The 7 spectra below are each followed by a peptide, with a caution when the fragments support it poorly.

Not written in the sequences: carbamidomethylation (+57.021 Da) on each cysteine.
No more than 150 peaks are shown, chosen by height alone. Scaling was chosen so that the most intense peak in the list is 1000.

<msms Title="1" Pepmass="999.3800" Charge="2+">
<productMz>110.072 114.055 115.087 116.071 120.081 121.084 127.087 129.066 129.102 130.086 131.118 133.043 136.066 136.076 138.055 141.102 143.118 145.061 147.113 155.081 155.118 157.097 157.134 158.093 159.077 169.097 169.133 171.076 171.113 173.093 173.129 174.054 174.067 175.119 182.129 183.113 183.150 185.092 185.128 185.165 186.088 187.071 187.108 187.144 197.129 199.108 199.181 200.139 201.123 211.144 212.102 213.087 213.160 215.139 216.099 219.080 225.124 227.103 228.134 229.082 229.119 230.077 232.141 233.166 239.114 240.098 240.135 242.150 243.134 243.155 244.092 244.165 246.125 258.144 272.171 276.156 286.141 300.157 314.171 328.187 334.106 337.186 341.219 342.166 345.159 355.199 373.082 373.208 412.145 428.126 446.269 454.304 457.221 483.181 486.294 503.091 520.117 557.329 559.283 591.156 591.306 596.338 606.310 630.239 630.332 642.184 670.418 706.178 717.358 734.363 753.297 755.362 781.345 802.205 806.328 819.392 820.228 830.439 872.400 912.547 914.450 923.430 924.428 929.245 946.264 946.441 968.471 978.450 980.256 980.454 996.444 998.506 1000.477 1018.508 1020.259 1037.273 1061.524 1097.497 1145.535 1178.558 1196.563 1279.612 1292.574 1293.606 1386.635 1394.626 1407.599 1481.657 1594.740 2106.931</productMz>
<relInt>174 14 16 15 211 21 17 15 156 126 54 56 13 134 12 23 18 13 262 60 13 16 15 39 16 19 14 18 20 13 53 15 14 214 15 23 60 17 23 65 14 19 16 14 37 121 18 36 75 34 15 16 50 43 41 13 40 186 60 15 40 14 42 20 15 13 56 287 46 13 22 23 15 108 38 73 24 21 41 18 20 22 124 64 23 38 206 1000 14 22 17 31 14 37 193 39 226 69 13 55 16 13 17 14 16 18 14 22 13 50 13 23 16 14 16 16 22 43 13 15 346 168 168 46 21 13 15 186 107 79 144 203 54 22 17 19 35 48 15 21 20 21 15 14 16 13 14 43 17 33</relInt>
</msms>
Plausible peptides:
- CN(-nh3)DM(ox)ADNCGMCLALPEK - moderate, 75%
- anything else - very low, 25%
Peak assignments:
147.113: y1
276.156: y2
373.208: y3
486.294: y4
557.329: y5
670.418: y6
830.439: y7
1018.508: y9
1292.574: y11
1407.599: y12
373.082: b3
520.117: b4
591.156: b5
706.178: b6
820.228: b7
980.256: b8
1037.273: b9
129.102: y1-H2O
130.086: y1-NH3
258.144: y2-H2O
355.199: y3-H2O
503.091: b4-NH3
642.184: b6-CH4SO
802.205: b7-H2O
1020.259: b9-NH3
133.043: a1
334.106: int DM(ox)A
345.159: int CLA

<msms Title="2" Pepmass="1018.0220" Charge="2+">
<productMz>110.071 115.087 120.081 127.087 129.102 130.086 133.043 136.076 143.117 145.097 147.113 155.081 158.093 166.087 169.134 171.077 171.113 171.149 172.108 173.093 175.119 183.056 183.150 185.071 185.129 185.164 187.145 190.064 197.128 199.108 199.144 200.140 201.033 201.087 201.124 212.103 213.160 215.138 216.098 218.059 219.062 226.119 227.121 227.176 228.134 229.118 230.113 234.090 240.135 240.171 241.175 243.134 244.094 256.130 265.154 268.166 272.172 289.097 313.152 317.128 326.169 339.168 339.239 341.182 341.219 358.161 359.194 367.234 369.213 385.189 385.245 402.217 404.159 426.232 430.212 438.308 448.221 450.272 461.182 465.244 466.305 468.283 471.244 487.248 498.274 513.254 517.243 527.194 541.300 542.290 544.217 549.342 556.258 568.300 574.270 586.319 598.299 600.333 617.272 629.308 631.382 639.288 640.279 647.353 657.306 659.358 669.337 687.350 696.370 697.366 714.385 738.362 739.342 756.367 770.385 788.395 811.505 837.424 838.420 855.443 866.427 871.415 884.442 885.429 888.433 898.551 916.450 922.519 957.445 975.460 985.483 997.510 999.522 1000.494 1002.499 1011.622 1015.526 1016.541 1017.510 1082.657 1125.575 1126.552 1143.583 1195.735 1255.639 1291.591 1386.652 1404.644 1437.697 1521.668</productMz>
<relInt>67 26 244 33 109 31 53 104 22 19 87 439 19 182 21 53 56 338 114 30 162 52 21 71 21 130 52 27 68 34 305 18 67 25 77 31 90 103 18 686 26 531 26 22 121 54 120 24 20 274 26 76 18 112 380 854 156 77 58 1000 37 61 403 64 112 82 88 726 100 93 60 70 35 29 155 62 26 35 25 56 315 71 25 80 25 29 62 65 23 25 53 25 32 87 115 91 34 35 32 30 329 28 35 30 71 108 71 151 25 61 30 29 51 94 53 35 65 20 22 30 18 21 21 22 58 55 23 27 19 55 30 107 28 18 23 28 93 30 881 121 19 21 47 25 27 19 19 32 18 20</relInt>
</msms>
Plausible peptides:
- GCVISGLTQVQCTPGLVVF - very high, 99%
Peak assignments:
166.087: y1
265.154: y2
631.382: y6
218.059: b2
317.128: b3
430.212: b4
517.243: b5
574.270: b6
687.350: b7
788.395: b8
916.450: b9
1015.526: b10
1143.583: b11
1002.499: y9-H2O
556.258: b6-H2O
669.337: b7-H2O
770.385: b8-H2O
997.510: b10-H2O
1125.575: b11-H2O
1126.552: b11-NH3
1386.652: b13-H2O
190.064: a2
402.217: a4
659.358: a7
256.130: int TPG
268.166: int PGL
359.194: int SGLT
367.234: int PGLV
369.213: int TPGL
466.305: int PGLVV
120.081: Imm-F
133.043: Imm-C(cam)
219.062: b2 13C

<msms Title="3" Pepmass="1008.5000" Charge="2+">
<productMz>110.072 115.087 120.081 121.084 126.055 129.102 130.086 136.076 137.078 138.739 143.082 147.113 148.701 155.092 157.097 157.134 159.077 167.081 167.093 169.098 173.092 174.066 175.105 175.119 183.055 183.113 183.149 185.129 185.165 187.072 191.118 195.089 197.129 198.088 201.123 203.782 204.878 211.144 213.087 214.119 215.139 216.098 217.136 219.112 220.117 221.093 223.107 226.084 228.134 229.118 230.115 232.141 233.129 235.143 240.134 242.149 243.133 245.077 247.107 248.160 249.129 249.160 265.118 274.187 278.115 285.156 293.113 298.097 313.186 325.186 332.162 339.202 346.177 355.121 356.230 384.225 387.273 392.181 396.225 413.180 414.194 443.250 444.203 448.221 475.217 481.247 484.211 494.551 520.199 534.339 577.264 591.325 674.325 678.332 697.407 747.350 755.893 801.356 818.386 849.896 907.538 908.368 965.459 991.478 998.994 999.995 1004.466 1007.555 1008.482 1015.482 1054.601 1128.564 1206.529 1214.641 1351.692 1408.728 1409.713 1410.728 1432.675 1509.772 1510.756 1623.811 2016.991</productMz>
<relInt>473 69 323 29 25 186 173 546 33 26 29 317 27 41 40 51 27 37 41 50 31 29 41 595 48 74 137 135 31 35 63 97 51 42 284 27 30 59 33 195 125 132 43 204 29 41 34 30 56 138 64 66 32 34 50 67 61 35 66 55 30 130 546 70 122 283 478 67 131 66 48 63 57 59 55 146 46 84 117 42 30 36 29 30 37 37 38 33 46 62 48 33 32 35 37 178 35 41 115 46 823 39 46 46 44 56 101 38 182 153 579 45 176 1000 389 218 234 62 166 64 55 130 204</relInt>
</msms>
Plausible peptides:
- EYVNTGHCFPLYFIVR via the M+1 peak - very high, 98%
Peak assignments:
175.119: y1
274.187: y2
387.273: y3
534.339: y4
697.407: y5
907.538: y7
1054.601: y8
1214.641: y9
1351.692: y10
1408.728: y11
1509.772: y12
1623.811: y13
293.113: b2
392.181: b3
801.356: b7
265.118: a2
998.994: precursor-H2O^2
159.077: int TG
167.093: int GH-CO
183.149: int PL-CO
195.089: int GH
198.088: int NT-H2O
211.144: int PL
214.119: int VN
216.098: int NT
298.097: int HC
355.121: int GHC
110.072: Imm-H
120.081: Imm-F
136.076: Imm-Y
121.084: Imm-F 13C
137.078: Imm-Y 13C

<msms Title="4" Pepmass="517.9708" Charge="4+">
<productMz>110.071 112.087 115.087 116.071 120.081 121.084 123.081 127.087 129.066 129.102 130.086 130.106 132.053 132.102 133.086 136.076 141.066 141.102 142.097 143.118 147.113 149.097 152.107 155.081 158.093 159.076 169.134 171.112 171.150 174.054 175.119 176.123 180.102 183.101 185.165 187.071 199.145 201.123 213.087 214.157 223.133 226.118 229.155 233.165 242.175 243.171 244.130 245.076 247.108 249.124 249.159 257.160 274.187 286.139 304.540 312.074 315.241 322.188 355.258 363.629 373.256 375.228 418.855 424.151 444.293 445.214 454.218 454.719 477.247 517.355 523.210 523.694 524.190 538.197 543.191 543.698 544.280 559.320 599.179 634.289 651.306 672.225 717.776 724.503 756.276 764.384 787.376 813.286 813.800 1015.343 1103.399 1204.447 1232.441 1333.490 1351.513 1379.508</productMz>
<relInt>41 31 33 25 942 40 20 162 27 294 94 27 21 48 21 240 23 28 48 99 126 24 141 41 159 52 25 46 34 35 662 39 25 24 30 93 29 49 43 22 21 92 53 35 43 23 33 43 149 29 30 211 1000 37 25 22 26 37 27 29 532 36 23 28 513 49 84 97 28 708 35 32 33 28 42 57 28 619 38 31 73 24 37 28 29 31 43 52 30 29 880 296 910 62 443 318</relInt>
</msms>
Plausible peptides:
- GPQYDEFIDEFMDAVVR, carrying a calcium ion in place of two protons (+37.947 Da) at an undetermined site - high, 90%
Peak assignments:
175.119: y1
274.187: y2
373.256: y3
444.293: y4
559.320: y5
155.081: b2
599.179: b5
1103.399: b9
1232.441: b10
1379.508: b11
158.093: y1-NH3
257.160: y2-NH3
127.087: a2
1204.447: a10
1351.513: a11
143.118: int AV-CO
159.076: int DA-CO
171.112: int AV
171.150: int VV-CO
187.071: int DA
199.145: int VV
226.118: int PQ
245.076: int DE
286.139: int DAV
112.087: Imm-R-NH3
120.081: Imm-F
136.076: Imm-Y
121.084: Imm-F 13C
176.123: y1 13C

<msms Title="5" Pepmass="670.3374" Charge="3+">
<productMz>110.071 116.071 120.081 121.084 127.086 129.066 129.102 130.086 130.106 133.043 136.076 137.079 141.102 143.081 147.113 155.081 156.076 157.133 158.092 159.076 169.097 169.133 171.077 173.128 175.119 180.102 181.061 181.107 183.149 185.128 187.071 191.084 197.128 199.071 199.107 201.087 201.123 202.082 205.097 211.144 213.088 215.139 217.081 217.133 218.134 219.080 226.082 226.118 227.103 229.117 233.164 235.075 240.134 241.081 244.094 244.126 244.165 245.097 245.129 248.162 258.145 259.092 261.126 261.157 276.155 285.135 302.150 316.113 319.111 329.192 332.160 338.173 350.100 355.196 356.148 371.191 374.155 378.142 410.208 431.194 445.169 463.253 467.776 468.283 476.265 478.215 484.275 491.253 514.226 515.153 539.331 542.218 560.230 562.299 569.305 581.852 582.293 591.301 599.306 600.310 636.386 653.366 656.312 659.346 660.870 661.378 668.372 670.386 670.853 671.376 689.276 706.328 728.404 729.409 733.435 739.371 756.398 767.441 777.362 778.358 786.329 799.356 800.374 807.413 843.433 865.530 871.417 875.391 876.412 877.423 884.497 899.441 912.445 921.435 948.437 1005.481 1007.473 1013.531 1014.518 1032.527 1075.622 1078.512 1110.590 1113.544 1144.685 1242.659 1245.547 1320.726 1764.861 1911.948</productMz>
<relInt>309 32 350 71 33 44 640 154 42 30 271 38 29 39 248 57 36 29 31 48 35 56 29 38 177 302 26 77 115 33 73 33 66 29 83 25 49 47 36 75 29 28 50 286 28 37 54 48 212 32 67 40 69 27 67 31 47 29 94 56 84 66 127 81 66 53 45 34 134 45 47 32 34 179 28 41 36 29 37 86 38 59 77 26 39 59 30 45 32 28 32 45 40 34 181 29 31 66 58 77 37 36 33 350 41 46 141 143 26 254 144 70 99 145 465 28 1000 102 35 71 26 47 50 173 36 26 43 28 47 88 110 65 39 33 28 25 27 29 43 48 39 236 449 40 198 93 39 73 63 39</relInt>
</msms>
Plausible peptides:
- PFGEEEPLPEKPPASTQR - very high, 99%
Peak assignments:
175.119: y1
491.253: y4
562.299: y5
659.346: y6
756.398: y7
884.497: y8
1013.531: y9
1110.590: y10
1320.726: y12
660.870: y12^2
1764.861: y16
1911.948: y17
245.129: b2
302.150: b3
431.194: b4
560.230: b5
689.276: b6
786.329: b7
158.092: y1-NH3
739.371: y7-NH3
542.218: b5-H2O
217.133: a2
316.113: int GEE
355.196: int PEK
356.148: int EEP
468.283: int LPEK
120.081: Imm-F
121.084: Imm-F 13C
661.378: y12^2 13C

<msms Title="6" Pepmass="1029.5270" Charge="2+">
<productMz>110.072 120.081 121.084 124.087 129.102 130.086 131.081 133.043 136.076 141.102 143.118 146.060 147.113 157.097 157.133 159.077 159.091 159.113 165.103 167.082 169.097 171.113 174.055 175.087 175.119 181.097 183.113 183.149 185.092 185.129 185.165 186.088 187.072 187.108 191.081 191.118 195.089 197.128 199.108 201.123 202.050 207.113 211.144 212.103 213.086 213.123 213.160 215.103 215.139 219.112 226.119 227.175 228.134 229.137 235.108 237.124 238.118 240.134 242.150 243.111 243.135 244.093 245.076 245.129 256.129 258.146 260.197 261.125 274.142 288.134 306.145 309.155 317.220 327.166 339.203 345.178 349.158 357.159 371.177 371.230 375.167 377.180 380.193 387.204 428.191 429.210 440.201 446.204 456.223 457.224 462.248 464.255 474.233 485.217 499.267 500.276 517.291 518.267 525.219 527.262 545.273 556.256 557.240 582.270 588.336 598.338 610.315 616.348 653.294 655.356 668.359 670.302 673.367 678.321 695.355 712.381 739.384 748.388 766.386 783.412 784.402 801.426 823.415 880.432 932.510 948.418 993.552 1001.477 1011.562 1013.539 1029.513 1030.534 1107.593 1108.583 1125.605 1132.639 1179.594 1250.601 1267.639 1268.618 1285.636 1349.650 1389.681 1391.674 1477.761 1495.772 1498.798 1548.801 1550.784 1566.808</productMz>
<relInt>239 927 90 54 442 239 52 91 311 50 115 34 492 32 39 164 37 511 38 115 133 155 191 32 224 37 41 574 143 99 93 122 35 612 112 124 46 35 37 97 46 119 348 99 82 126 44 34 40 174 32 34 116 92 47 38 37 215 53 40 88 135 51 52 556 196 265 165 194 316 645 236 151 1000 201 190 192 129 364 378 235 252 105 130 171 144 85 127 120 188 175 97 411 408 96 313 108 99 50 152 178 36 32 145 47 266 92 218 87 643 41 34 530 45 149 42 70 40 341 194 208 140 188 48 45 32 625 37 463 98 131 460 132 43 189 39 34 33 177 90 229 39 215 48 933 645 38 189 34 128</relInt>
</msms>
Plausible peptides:
- SVSAFAPICNPIQGPW(ox)GIK - low, 55%
- SVSAFAPICNPIQGP(ox)WGIK - very low, 20%
- anything else - very low, 25%
These differ only in where the modification sits.
Peak assignments (best match):
147.113: y1
260.197: y2
317.220: y3
616.348: y5
673.367: y6
801.426: y7
1011.562: y9
1125.605: y10
1285.636: y11
1495.772: y13
748.388: y13^2
1566.808: y14
187.108: b2
274.142: b3
345.178: b4
129.102: y1-H2O
130.086: y1-NH3
784.402: y7-NH3
1108.583: y10-NH3
1268.618: y11-NH3
169.097: b2-H2O
256.129: b3-H2O
327.166: b4-H2O
474.233: b5-H2O
545.273: b6-H2O
159.113: a2
240.134: int VSA-H2O
258.146: int VSA
288.134: int SAF-H2O
306.145: int SAF
339.203: int PIQ
371.177: int PIC
377.180: int SAFA
387.204: int AFAP
485.217: int PICN
582.270: int PICNP
695.355: int PICNPI
120.081: Imm-F
133.043: Imm-C(cam)
159.091: Imm-W
121.084: Imm-F 13C

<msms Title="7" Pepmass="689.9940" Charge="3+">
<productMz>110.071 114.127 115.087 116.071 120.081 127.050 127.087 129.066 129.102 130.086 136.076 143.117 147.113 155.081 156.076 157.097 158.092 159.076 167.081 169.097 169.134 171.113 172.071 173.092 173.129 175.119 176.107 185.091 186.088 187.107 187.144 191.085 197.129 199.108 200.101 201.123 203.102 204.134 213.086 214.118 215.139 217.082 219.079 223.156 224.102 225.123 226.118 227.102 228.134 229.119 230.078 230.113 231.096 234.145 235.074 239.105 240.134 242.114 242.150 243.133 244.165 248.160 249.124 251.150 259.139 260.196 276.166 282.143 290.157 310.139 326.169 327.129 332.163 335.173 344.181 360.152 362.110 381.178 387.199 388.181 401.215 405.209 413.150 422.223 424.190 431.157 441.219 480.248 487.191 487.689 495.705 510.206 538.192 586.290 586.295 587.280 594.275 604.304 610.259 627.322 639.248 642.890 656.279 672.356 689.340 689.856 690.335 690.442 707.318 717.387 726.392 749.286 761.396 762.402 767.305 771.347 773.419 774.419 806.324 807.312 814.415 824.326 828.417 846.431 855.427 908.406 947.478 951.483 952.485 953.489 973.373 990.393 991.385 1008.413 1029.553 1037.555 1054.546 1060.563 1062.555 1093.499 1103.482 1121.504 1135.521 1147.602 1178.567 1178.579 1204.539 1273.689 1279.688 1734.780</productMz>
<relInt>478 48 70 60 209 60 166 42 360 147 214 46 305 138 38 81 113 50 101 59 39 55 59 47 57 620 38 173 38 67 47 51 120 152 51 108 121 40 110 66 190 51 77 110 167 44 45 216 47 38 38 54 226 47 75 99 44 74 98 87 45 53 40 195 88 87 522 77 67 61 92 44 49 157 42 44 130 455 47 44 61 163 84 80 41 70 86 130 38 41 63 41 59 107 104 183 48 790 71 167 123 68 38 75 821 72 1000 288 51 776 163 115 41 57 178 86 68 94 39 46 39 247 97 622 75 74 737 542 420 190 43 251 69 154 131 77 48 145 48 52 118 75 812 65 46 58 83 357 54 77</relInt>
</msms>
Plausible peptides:
- GNN(deam)NHTQGPSLTEIQAETR - low, 45%
- GNNN(deam)HTQGPSLTEIQAETR - low, 45%
- GN(deam)NNHTQGPSLTEIQAETR - very low, 5%
These differ only in where the modification sits.
Peak assignments (best match):
175.119: y1
276.166: y2
405.209: y3
604.304: y5
717.387: y6
846.431: y7
947.478: y8
1060.563: y9
1147.602: y10
172.071: b2
639.248: b6
767.305: b7
824.326: b8
1008.413: b10
1121.504: b11
158.092: y1-NH3
259.139: y2-NH3
387.199: y3-H2O
388.181: y3-NH3
230.113: y4-NH3^2
586.295: y5-H2O
587.280: y5-NH3
828.417: y7-H2O
806.324: b8-H2O
990.393: b10-H2O
495.705: b10-H2O^2
1103.482: b11-H2O
1204.539: b12-H2O
1093.499: a11
127.087: int GP-CO
155.081: int GP
157.097: int PS-CO
167.081: int PS-H2O
173.129: int SL-CO
185.091: int PS
186.088: int QG
187.144: int LT-CO
197.129: int LT-H2O
200.101: int QA
201.123: int SL
203.102: int TE-CO
213.086: int TE-H2O
215.139: int LT
224.102: int GPS-H2O
225.123: int EI-H2O
230.078: int NN(deam)
231.096: int TE
242.114: int GPS
242.150: int IQ
243.133: int EI
326.169: int LTE-H2O
344.181: int LTE
110.071: Imm-H

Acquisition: Organisms in this study: Spodoptera frugiperda and Trichoplusia ni. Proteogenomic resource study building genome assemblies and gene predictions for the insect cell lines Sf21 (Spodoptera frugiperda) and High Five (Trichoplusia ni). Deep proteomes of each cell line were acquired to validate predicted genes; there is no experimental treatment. Enzyme: trypsin. Where isotope peaks gave a fragment's charge, it was converted to its singly charged m/z.